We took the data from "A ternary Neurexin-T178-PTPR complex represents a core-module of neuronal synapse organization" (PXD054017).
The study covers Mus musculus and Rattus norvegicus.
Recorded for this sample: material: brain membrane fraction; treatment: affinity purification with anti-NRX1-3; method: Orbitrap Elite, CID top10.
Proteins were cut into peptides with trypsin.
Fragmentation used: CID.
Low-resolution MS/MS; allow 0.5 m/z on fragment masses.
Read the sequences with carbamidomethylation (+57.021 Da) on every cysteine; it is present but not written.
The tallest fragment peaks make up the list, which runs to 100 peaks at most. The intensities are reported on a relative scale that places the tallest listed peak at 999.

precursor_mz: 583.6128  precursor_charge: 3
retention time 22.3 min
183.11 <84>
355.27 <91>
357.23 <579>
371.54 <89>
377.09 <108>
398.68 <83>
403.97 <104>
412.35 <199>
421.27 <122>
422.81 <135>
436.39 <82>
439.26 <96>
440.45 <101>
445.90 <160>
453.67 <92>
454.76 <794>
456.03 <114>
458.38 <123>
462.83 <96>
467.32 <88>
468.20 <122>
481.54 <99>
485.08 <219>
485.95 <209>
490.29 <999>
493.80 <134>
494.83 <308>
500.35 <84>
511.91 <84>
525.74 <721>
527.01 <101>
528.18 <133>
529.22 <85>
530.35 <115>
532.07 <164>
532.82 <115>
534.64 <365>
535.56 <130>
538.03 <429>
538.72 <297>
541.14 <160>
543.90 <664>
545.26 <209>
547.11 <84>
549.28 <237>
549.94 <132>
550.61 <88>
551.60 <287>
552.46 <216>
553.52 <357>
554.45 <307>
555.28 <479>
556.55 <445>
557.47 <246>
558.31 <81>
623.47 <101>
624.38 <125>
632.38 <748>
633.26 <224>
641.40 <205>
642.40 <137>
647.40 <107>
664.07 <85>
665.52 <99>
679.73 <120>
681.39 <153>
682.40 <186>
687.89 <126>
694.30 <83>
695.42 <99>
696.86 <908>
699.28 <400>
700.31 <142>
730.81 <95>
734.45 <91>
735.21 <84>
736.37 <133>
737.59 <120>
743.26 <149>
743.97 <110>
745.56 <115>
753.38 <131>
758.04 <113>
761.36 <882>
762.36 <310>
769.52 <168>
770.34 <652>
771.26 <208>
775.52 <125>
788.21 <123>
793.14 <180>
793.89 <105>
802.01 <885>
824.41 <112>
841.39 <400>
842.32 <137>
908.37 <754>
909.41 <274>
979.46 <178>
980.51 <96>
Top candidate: AKQQDGAAAM[Oxidation]EM[Oxidation]QPLK [99%]
Modified residues: oxidation on M10 and oxidation on M12
Elemental formula: C71H121N21O26S2
Monoisotopic mass: 1747.8233 Da
Bonds covered: 10 of 15
Precursor neutral mass: 1747.817 Da
What each peak is: b2-NH3 = 183.11; y3 = 357.23; b9 2+ = 421.27; y7 2+ = 454.76; y4-H2O = 467.32; y8 2+ = 490.29; b10 2+ = 494.83; y9 2+ = 525.74; y5 = 632.38; y5 iso1 = 633.26; y12 2+ = 647.40; b13 2+ = 696.86; b7 = 699.28; b7 iso1 = 700.31; b14 2+ = 745.56; y6 = 761.36; y6 iso1 = 762.36; b8 = 770.34; b8 iso1 = 771.26; y14 2+ = 775.52; b15 2+ = 802.01; b9 = 841.39; b9 iso1 = 842.32; y7 = 908.37; y7 iso1 = 909.41; y8 = 979.46; y8 iso1 = 980.51